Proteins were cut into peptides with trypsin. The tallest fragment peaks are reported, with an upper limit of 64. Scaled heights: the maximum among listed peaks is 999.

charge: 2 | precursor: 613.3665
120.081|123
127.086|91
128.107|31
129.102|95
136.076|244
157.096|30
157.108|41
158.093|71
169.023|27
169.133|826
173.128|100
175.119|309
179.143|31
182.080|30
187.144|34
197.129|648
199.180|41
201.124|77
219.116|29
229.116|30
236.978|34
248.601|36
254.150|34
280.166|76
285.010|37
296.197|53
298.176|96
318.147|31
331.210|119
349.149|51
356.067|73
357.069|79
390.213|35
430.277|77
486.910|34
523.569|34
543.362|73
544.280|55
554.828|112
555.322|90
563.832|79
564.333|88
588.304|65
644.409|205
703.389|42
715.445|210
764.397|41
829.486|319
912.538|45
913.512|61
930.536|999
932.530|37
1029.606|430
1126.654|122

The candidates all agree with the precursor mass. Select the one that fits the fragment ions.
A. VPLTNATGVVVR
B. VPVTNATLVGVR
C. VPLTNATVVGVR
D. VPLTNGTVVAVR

B.

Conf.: 0.99
Labelled peaks:
175.119	y1
331.210	y3
430.277	y4
543.362	y5
644.409	y6
715.445	y7
829.486	y8
930.536	y9
1029.606	y10
1126.654	y11
563.832	y11^2+
197.129	b2
296.197	b3
157.108	y1-H2O
158.093	y1-NH3
913.512	y9-NH3
554.828	y11-H2O^2+
555.322	y11-NH3^2+
169.133	a2
129.102	VG-CO internal
157.096	VG internal
173.128	VT-CO internal
201.124	VT internal
280.166	PVT-H2O internal
298.176	PVT internal
564.333	y11^2+ 13C